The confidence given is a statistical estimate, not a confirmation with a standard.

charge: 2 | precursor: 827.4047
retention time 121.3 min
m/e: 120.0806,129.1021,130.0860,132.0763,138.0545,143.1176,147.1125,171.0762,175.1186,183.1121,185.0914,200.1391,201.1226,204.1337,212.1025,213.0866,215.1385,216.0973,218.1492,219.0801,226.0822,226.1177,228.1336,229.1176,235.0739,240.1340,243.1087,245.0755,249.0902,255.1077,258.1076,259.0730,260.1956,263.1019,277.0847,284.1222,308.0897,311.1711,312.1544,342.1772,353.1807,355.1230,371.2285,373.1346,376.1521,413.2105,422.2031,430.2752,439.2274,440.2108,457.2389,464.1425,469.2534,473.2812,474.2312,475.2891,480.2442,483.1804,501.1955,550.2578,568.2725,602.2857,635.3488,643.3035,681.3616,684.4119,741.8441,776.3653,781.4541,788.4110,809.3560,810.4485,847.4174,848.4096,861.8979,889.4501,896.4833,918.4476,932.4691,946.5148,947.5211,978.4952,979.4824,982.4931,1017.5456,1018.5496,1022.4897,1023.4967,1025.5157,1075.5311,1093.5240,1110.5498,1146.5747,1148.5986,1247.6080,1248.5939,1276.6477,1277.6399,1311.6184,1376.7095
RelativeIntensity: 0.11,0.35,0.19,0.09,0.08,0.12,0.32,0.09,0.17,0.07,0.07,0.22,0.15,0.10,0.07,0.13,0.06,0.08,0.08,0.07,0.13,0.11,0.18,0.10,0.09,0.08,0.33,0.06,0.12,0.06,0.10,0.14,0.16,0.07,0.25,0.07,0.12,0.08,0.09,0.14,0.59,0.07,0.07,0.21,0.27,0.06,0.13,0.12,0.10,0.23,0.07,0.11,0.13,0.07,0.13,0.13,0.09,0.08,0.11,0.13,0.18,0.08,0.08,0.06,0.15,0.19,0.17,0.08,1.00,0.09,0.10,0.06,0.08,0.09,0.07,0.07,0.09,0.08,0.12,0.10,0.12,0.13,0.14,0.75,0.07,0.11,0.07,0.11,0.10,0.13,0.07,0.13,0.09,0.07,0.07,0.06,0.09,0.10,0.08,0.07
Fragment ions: y1 +K at 147.1125; y9 at 781.4541; y10 +D at 896.4833; y11 +E at 1025.5157; b2 +DL at 229.1176; y1-H2O at 129.1021; y1-NH3 at 130.0860; a2 at 201.1226
Ranked matches:
#1 DLNGTQEDPPGGGAVVK (prob. 90%)
Modified residues: none
Formula: C69H112N20O27
Calculated monoisotopic mass: 1652.8006 Da
Precursor error: -3.5 ppm
Matched intensity: 17%
Protein match: Actin-histidine N-methyltransferase (setd3, Q7SXS7)
Residues whose order the peaks leave open: D1-L2, N3-Q6, P9-V16

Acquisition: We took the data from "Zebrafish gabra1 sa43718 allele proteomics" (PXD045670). Sampled organism(s): Danio rerio. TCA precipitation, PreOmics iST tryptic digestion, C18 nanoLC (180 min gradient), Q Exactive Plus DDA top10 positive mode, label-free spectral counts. Sample conditions: material: whole brain homogenate. Enzymatic digestion was performed using trypsin.